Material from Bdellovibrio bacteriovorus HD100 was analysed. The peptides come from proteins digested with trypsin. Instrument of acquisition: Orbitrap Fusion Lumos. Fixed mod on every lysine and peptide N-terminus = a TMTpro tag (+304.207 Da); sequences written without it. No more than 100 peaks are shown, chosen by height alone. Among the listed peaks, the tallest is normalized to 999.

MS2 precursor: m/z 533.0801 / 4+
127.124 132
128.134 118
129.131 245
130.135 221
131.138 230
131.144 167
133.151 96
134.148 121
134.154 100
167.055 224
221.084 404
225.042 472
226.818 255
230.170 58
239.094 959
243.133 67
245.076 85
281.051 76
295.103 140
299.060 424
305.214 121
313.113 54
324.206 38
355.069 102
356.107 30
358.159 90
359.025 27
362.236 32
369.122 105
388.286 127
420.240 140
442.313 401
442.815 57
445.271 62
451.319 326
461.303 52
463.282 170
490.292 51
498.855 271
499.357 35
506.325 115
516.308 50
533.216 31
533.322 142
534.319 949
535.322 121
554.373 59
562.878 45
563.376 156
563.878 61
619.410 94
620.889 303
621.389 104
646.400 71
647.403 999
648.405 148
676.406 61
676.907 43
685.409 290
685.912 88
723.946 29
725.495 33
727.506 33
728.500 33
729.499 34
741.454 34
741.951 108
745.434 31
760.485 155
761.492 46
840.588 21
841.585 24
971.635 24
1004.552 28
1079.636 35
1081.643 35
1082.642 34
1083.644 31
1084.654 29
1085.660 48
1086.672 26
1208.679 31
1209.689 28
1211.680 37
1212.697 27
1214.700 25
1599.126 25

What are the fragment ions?
451.319 = y1 | 442.313 = y2 2+ | 498.855 = y3 2+ | 563.376 = y4 2+ | 620.889 = y5 2+ | 685.409 = y6 2+ | 741.951 = y7 2+ | 362.236 = b1 | 463.282 = b2 | 647.403 = b4 | 760.485 = b5 | 1004.552 = b7 | 554.373 = y4-H2O 2+ | 676.406 = y6-H2O 2+ | 445.271 = b2-H2O | 516.308 = b3-H2O | 506.325 = a3 | 619.410 = a4 | 243.133 = int. LE | 245.076 = int. ED | 358.159 = int. LED | 305.214 = whole tag | 127.124 = reporter | 128.134 = reporter | 129.131 = reporter | 130.135 = reporter | 131.138 = reporter | 131.144 = reporter | 133.151 = reporter | 134.148 = reporter | 134.154 = reporter | 442.815 = y2 2+ 13C | 499.357 = y3 2+ 13C | 563.878 = y4 2+ 13C | 621.389 = y5 2+ 13C | 648.405 = b4 13C | 676.907 = y6-H2O 2+ 13C | 685.912 = y6 2+ 13C | 761.492 = b5 13C

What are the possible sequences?
GTAILEDELKK
Reliability: 0.99

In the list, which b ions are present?
b1, b2, b4, b5 and b7.

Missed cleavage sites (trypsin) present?
1, on the C-terminal side of K10.

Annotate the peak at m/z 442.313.
The ion y2 2+ accounts for m/z 442.313: the last 2 residues (KK), charge 2+.

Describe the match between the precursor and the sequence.
The error is -0.6 ppm relative to the theoretical m/z of 533.0804.